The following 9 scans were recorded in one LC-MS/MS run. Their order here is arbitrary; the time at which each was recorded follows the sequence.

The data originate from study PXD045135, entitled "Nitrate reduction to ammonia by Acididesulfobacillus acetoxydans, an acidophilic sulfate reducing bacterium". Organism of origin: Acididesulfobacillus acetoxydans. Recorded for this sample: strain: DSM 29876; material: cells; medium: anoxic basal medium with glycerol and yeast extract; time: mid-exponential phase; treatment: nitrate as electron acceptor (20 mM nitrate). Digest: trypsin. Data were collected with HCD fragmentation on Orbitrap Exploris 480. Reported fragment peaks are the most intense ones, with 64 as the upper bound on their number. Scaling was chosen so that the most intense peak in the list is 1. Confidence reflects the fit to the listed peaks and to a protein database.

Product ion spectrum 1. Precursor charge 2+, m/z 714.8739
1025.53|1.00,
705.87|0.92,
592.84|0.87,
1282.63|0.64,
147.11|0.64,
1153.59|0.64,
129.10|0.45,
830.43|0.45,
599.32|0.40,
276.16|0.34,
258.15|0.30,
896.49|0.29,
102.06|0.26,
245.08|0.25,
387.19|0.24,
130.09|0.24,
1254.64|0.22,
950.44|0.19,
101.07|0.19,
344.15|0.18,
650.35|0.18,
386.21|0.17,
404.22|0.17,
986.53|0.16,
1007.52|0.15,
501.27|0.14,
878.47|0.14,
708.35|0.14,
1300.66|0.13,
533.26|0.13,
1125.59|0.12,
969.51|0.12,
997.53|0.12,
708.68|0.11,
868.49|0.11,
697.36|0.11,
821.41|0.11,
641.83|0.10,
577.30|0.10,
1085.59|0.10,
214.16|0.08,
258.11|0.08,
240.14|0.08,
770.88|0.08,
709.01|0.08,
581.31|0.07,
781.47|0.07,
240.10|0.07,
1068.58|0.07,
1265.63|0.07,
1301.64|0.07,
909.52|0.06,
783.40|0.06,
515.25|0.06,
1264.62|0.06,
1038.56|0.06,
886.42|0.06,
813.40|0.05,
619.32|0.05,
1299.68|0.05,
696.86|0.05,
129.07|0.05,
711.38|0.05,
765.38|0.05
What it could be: {"EDVVRPSLEQEK": 0.99}
Marked peaks:
  147.11 y1
  276.16 y2
  404.22 y3
  533.26 y4
  830.43 y7
  986.53 y8
  592.84 y10++
  650.35 y11++
  245.08 b2
  344.15 b3
  599.32 b5
  783.40 b7
  896.49 b8
  1025.53 b9
  1153.59 b10
  577.30 b10++
  1282.63 b11
  129.10 y1-H2O
  130.09 y1-NH3
  258.15 y2-H2O
  386.21 y3-H2O
  387.19 y3-NH3
  515.25 y4-H2O
  813.40 y7-NH3
  969.51 y8-NH3
  1068.58 y9-NH3
  581.31 b5-H2O
  878.47 b8-H2O
  1007.52 b9-H2O
  1264.62 b11-H2O
  102.06 a1
  868.49 a8
  1125.59 a10
  1254.64 a11
  705.87 precursor-H2O++
  240.10 EQ-H2O internal
  258.11 EQ internal
  101.07 Imm-Q
  1265.63 b11-H2O isotope
RT (min): 11.5

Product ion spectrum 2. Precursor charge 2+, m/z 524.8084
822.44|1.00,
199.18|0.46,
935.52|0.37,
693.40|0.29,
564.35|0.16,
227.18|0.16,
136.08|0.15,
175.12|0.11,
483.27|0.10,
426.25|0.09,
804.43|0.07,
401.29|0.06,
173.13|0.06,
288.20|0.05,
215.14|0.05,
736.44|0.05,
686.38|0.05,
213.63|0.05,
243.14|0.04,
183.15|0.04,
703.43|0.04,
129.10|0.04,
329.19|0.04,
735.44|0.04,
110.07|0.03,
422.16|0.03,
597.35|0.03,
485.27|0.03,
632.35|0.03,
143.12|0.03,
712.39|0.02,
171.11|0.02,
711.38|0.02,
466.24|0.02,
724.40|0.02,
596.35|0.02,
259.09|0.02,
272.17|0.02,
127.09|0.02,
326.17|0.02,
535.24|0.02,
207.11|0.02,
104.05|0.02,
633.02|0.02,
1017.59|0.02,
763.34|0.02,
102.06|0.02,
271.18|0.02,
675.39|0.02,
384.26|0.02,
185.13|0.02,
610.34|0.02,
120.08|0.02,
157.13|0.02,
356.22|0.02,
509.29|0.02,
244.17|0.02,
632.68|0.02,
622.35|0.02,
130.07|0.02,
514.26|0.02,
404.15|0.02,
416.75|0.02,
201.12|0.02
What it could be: {"ILEEYLLR": 0.99}
Marked peaks:
  175.12 y1
  288.20 y2
  401.29 y3
  564.35 y4
  693.40 y5
  822.44 y6
  935.52 y7
  227.18 b2
  356.22 b3
  271.18 y2-NH3
  384.26 y3-NH3
  675.39 y5-H2O
  804.43 y6-H2O
  199.18 a2
  215.14 LE-CO internal
  243.14 LE internal
  259.09 EE internal
  404.15 EEY-H2O internal
  422.16 EEY internal
  535.24 LEEY internal
  102.06 Imm-E
  136.08 Imm-Y
Probable second peptide in the scan: KVHAWIPIDGTYDLGPGPR (4+), giving y2 272.17, y3 329.19, y4 426.25, y5 483.27, y6 596.35, b5 622.35, y7 711.38, b6 735.44
RT (min): 28.2

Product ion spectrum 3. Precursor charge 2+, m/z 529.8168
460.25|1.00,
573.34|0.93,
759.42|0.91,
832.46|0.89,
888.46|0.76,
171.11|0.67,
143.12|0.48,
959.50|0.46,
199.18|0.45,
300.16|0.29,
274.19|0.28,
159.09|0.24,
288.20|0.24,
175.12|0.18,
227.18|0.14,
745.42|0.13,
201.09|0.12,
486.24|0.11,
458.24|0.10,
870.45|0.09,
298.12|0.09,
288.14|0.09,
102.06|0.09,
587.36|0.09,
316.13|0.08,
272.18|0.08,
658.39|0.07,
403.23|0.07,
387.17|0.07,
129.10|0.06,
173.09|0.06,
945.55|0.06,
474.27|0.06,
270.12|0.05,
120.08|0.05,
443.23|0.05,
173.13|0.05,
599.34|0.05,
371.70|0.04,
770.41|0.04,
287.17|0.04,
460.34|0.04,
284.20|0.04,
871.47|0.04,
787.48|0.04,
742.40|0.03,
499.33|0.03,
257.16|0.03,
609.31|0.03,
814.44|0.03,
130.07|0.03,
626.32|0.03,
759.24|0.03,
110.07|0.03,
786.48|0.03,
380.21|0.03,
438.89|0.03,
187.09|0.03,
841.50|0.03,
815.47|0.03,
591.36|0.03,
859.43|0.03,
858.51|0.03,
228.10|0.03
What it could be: {"IISSAIADLR": 0.99}
Marked peaks:
  175.12 y1
  288.20 y2
  403.23 y3
  474.27 y4
  587.36 y5
  658.39 y6
  745.42 y7
  832.46 y8
  945.55 y9
  227.18 b2
  814.44 y8-H2O
  199.18 a2
Probable second peptide in the scan: VAEWIGEVR (2+), giving b2 171.11, y2 274.19, b3 300.16, y4 460.25, b4 486.24, y5 573.34, y6 759.42, y7 888.46, y8 959.50
RT (min): 23.7

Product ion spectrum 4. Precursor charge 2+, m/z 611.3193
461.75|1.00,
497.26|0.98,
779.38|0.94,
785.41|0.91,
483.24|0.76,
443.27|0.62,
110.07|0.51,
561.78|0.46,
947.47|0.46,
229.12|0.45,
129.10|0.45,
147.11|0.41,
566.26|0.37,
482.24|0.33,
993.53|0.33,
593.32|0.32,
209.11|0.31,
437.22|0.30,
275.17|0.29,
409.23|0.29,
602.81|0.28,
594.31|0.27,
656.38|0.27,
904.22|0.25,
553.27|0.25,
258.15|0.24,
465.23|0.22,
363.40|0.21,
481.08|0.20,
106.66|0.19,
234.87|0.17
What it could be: {"VEAHEVNPAQK": 0.99}
Marked peaks:
  147.11 y1
  275.17 y2
  443.27 y4
  656.38 y6
  785.41 y7
  461.75 y8++
  993.53 y9
  497.26 y9++
  561.78 y10++
  229.12 b2
  437.22 b4
  566.26 b5
  779.38 b7
  947.47 b9
  129.10 y1-H2O
  258.15 y2-NH3
  553.27 y10-NH3++
  465.23 b9-H2O++
  409.23 a4
  602.81 precursor-NH3++
  209.11 AH internal
  110.07 Imm-H
RT (min): 5.6

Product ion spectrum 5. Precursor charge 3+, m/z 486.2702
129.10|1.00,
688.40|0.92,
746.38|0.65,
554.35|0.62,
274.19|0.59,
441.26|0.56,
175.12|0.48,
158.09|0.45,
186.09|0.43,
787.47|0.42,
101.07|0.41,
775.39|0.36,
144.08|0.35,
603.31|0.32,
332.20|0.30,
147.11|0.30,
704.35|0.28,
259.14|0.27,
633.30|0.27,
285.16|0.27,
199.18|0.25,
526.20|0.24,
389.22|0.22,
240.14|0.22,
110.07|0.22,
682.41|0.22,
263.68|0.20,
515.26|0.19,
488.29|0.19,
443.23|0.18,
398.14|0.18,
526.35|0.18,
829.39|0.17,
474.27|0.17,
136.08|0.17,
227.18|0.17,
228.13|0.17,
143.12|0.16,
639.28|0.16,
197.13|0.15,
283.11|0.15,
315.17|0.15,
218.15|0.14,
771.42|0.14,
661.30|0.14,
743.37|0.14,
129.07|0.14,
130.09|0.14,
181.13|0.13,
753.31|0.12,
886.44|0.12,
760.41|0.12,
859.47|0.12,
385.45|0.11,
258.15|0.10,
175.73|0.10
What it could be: {"RVQGIQATDVDVR": 0.99}
Marked peaks:
  175.12 y1
  274.19 y2
  389.22 y3
  488.29 y4
  603.31 y5
  704.35 y6
  775.39 y7
  441.26 b4
  554.35 b5
  682.41 b6
  158.09 y1-NH3
  886.44 y8-NH3
  443.23 y8-H2O++
  526.35 a5
  285.16 VQG internal
  101.07 Imm-Q
RT (min): 13.1

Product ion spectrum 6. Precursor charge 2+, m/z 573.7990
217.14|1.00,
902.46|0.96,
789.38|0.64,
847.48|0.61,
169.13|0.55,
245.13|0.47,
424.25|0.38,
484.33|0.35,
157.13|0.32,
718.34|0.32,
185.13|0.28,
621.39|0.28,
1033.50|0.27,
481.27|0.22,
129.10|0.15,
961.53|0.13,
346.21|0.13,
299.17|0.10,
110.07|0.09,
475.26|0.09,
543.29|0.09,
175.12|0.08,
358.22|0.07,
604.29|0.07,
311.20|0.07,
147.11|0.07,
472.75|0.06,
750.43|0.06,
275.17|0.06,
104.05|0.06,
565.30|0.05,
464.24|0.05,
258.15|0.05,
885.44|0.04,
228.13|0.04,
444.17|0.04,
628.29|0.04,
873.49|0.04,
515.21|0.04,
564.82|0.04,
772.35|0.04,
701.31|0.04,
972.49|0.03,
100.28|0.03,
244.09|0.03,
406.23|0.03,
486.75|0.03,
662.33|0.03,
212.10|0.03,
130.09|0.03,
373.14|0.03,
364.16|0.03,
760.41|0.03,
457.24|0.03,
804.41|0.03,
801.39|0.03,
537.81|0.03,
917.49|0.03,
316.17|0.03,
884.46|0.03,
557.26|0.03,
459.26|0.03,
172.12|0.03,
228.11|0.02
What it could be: {"IMLANEEAQK": 0.99}
Marked peaks:
  147.11 y1
  275.17 y2
  346.21 y3
  475.26 y4
  604.29 y5
  718.34 y6
  789.38 y7
  902.46 y8
  1033.50 y9
  245.13 b2
  358.22 b3
  543.29 b5
  801.39 b7
  129.10 y1-H2O
  130.09 y1-NH3
  258.15 y2-NH3
  457.24 y4-H2O
  701.31 y6-NH3
  772.35 y7-NH3
  884.46 y8-H2O
  885.44 y8-NH3
  217.14 a2
  244.09 NE internal
  316.17 MLA internal
  373.14 NEE internal
  444.17 ANEE internal
  104.05 Imm-M
Probable second peptide in the scan: ALNPEHPVLR (2+), giving y1 175.12, b2 185.13, b3 299.17, y4 484.33, y5 621.39, b6 662.33, y6 750.43, y7 847.48, y8 961.53
RT (min): 12.1

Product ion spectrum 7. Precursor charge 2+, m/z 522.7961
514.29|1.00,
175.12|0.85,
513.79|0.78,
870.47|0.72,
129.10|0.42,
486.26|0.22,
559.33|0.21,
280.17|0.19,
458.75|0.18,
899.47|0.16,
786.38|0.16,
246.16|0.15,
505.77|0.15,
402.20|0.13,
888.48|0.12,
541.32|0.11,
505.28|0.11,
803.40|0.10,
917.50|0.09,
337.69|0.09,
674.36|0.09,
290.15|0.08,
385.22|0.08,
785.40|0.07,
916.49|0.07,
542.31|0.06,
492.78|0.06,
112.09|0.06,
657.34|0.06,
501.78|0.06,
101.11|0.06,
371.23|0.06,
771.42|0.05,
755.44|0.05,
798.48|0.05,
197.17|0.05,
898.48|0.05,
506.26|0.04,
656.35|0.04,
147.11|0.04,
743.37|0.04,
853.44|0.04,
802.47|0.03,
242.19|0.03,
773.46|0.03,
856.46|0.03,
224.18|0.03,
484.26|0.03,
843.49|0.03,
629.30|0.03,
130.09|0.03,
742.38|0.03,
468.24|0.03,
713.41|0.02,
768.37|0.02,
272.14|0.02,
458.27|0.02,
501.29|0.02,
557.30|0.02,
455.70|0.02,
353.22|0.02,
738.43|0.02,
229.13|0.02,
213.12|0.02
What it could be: {"KLEDLRDR": 0.99}
Marked peaks:
  175.12 y1
  290.15 y2
  559.33 y4
  280.17 y4++
  674.36 y5
  337.69 y5++
  803.40 y6
  402.20 y6++
  916.49 y7
  458.75 y7++
  242.19 b2
  371.23 b3
  486.26 b4
  755.44 b6
  870.47 b7
  272.14 y2-H2O
  541.32 y4-H2O
  542.31 y4-NH3
  656.35 y5-H2O
  657.34 y5-NH3
  785.40 y6-H2O
  786.38 y6-NH3
  898.48 y7-H2O
  899.47 y7-NH3
  224.18 b2-H2O
  353.22 b3-H2O
  468.24 b4-H2O
  738.43 b6-NH3
  853.44 b7-NH3
  101.11 a1
  513.79 precursor-H2O++
  514.29 precursor-NH3++
  385.22 DLR internal
  112.09 Imm-R-NH3
RT (min): 7.2

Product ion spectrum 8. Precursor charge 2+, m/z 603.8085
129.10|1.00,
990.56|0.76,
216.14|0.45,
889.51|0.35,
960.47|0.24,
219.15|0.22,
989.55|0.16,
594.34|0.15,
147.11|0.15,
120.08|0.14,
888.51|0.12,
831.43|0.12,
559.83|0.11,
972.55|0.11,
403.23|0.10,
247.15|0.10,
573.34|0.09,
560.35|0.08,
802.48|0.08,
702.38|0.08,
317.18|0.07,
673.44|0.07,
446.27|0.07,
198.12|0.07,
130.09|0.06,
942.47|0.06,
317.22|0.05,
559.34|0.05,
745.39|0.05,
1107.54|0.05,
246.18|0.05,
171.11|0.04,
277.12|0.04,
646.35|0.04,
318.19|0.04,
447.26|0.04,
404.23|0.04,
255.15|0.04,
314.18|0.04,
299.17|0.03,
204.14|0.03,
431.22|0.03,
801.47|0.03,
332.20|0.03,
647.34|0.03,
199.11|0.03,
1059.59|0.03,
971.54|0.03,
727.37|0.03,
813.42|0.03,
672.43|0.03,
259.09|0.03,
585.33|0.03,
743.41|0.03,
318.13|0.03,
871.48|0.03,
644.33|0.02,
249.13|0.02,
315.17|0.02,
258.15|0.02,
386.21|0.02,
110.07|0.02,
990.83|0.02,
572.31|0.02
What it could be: {"VFEEEGIAQGK": 0.99}
Marked peaks:
  147.11 y1
  204.14 y2
  332.20 y3
  403.23 y4
  573.34 y6
  702.38 y7
  831.43 y8
  960.47 y9
  1107.54 y10
  247.15 b2
  129.10 y1-H2O
  130.09 y1-NH3
  315.17 y3-NH3
  386.21 y4-NH3
  813.42 y8-H2O
  219.15 a2
  120.08 Imm-F
Probable second peptide in the scan: SKTSEIIEAVK (2+), giving b2 216.14, y2 246.18, y3 317.22, y4 446.27, b6 646.35, y8 888.51, y9 989.55
RT (min): 14.9

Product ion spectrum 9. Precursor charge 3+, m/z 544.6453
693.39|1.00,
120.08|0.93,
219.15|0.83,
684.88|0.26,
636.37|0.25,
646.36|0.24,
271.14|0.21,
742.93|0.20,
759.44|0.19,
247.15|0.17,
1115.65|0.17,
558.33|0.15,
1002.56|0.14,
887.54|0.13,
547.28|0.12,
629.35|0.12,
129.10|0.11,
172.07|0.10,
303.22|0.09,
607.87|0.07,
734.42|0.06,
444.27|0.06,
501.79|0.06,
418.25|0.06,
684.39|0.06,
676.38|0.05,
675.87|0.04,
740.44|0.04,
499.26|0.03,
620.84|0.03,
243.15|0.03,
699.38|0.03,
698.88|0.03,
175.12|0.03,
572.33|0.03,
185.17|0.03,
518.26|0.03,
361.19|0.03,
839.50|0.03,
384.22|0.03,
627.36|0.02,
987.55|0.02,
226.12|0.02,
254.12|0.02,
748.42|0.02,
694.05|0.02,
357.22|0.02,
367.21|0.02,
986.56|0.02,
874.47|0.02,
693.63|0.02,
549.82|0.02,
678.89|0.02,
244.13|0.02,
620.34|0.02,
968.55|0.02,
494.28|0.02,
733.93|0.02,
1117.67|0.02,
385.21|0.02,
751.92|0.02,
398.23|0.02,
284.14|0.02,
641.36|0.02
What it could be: {"FVNGVLDKLVEDRK": 0.99}
Marked peaks:
  303.22 y2
  547.28 y4
  646.36 y5
  759.44 y6
  887.54 y7
  444.27 y7++
  1002.56 y8
  501.79 y8++
  1115.65 y9
  558.33 y9++
  607.87 y10++
  636.37 y11++
  693.39 y12++
  742.93 y13++
  247.15 b2
  361.19 b3
  129.10 y1-H2O
  549.82 y9-NH3++
  684.39 y12-H2O++
  684.88 y12-NH3++
  733.93 y13-H2O++
  734.42 y13-NH3++
  968.55 b9-H2O
  219.15 a2
  172.07 NG internal
  244.13 DK internal
  271.14 VNG internal
  357.22 LDK internal
  384.22 NGVL internal
  385.21 GVLD internal
  120.08 Imm-F
RT (min): 25.7